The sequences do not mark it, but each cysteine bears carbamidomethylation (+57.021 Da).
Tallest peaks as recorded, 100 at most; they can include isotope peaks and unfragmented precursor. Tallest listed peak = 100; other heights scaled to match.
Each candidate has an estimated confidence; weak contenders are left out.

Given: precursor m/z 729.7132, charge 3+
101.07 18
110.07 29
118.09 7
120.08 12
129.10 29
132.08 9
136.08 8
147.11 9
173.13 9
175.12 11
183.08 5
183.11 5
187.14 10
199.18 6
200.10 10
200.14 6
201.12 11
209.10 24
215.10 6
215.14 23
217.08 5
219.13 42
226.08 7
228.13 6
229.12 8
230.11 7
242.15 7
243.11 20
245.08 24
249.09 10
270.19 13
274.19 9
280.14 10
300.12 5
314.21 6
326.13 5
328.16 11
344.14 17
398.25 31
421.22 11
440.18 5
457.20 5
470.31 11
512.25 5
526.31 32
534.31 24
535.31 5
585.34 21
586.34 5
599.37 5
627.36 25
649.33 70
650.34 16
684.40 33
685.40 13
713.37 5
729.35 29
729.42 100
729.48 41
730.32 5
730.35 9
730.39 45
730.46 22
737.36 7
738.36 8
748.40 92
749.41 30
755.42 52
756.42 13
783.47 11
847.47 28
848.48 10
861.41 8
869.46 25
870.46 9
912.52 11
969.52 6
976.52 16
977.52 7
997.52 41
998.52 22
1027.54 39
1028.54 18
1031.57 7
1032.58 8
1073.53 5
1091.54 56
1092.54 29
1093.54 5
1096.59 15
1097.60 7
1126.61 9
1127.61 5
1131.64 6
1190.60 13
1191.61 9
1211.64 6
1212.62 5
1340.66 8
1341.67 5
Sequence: RLQQTQNQVDEVVDIM[Oxidation]RV, almost certain
Modified residues: oxidation on M16 | Chemical formula: C90H155N29O32S | Monoisotopic mass: 2186.1114 Da | Matched intensity: 63% | Bond coverage: 16 of 17 | Protein's organism: Homo sapiens
Fragment ions:
- 748.40: y6
- 649.33: y5
- 1091.54: y9
- 755.42: b6
- 997.52: b8
- 1027.54: y9-CH4SO
- 684.40: y6-CH4SO
- 526.31: b4
- 398.25: b3
- 749.41: y6 isotope
- 1092.54: y9 isotope
- 847.47: y7
- 627.36: b5
- 869.46: b7
- 534.31: y4
- 245.08: DE internal
- 998.52: b8 isotope
- 585.34: y5-CH4SO
- 243.11: QN internal
- 101.07: imm(Q)
- 1028.54: y9-CH4SO isotope
- 344.14: VDE internal
- 976.52: y8
- 650.34: y5 isotope
- 1096.59: b9
- 1190.60: y10
- 685.40: y6-CH4SO isotope
- 270.19: b2
- 756.42: b6 isotope
- 201.12: EV-CO internal
- 421.22: y3
- 783.47: y7-CH4SO
- 912.52: y8-CH4SO
- 470.31: y4-CH4SO
- 848.48: y7 isotope
- 1191.61: y10 isotope
- 274.19: y2
- 870.46: b7 isotope
- 1126.61: y10-CH4SO
- 229.12: EV internal
- 1340.66: b11
- 118.09: y1
- 977.52: y8 isotope
- 230.11: QT internal
- 242.15: LQ internal
- 1097.60: b9 isotope
- 215.10: VD internal
- 969.52: a8
- 228.13: QV internal
- 200.14: QV-CO internal
- 1127.61: y10-CH4SO isotope
- 1341.67: b11 isotope
- 326.13: VDE-H2O internal
- 586.34: y5-CH4SO isotope
- 1073.53: y9-H2O
- 217.08: DE-CO internal
- 1093.54: y9 2nd isotope
- 457.20: NQVD internal
- 535.31: y4 isotope

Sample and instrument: organism=Homo sapiens. Experimental condition: clinical group: histologically normal; time: adult; material: B cells; extract: basic reversed-phase peptide fractionation; method: basic reversed-phase fractionation, LTQ Orbitrap Velos; fraction: 26. The spectra were recorded with HCD fragmentation.